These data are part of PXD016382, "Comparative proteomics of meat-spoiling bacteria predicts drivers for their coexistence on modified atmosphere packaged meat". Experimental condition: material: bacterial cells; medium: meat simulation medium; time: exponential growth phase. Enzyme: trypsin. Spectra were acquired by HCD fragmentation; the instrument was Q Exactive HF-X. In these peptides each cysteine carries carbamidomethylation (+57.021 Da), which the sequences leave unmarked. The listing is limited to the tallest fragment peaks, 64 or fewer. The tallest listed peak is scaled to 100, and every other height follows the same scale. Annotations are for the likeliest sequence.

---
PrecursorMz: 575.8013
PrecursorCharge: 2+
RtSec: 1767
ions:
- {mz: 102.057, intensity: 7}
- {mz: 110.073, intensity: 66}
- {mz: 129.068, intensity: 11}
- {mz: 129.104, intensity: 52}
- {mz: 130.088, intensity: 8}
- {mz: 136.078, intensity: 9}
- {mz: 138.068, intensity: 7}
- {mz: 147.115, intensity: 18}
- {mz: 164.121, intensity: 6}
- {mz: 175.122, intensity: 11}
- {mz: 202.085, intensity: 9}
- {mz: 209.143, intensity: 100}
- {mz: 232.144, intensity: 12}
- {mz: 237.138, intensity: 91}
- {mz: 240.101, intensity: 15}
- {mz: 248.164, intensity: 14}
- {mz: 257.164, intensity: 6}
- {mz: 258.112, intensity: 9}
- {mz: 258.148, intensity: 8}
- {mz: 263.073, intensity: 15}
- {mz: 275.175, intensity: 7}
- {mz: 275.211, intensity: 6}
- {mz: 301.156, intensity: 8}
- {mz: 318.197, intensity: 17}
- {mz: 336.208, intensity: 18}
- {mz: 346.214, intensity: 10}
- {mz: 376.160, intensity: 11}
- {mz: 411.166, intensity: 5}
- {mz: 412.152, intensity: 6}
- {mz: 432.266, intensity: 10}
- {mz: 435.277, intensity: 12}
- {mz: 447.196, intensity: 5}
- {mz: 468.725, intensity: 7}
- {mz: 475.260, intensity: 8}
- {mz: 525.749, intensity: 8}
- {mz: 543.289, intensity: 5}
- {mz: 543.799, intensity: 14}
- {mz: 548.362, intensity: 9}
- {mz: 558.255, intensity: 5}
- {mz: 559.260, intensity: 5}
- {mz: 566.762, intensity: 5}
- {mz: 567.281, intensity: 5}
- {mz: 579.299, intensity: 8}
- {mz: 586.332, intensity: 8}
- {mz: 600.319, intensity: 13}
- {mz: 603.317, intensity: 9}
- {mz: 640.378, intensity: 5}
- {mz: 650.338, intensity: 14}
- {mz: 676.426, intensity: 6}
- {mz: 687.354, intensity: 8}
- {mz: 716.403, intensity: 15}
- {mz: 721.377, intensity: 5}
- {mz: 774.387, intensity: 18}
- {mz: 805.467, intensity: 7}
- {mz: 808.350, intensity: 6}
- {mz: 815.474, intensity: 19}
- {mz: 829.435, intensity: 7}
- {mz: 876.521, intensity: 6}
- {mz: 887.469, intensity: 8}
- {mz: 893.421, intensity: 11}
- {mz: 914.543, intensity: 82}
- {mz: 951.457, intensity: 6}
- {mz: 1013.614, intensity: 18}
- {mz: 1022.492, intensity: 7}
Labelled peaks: y1 +K (147.115) | y2 +T (248.164) | y9 (951.457) | y10 +A (1022.492) | b3 +KAG (257.164) | y1-H2O (129.104) | y1-NH3 (130.088) | p-CH4SO²⁺ (543.799) | p-NH3²⁺ (567.281)
Top hit: KAGGVLDM(+15.99)DTK - 0.90
PTMs: oxidation on M8; Mass error: +15.7 ppm; Intensity explained: 14%; Cleavages seen: 5 of 10; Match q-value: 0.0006; Precursor neutral mass: 1149.588 Da